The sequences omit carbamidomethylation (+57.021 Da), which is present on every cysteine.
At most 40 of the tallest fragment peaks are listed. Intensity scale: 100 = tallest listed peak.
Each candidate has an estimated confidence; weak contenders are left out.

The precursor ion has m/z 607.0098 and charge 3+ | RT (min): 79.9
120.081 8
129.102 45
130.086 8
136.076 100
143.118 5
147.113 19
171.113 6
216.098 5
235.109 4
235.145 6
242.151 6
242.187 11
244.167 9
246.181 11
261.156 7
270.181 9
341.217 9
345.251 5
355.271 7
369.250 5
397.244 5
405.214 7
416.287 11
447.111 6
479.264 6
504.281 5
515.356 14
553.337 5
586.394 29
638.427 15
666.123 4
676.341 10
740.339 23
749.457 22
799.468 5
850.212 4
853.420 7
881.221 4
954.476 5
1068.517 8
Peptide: LKLPSVINTLNM[Oxidation]FANK
Estimated confidence: 99%
Elemental formula: C82H139N21O23S | Monoisotopic mass: 1818.0073 Da | Intensity explained: 40% | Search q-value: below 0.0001 | Protein match: Vitellogenin domain-containing protein (apobb.1, A0A8C4GX89) | Location: 3518-3533 | Organism: Dicentrarchus labrax | Precursor neutral mass: 1818.008 Da | Order not shown by the fragments: L1-K2, P4-S5, N11-M12, F13-A14
Annotated peaks:
imm. F 120.081
y1-H2O 129.102
y1-NH3 130.086
y1 147.113
b2 242.187
y2 261.156
b5++ 270.181
b3 355.271
int(LPSV) 397.244
y4 479.264
b6 638.427
y6-CH4SO 676.341
y6 740.339
y7 853.420
y8 954.476
y9 1068.517

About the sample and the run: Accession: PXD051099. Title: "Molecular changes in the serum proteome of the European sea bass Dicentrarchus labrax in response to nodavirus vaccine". Taxonomy: Dicentrarchus labrax. Recorded for this sample: material: blood serum. The protein sample was treated with trypsin for digestion. Data were collected on Orbitrap Exploris 480.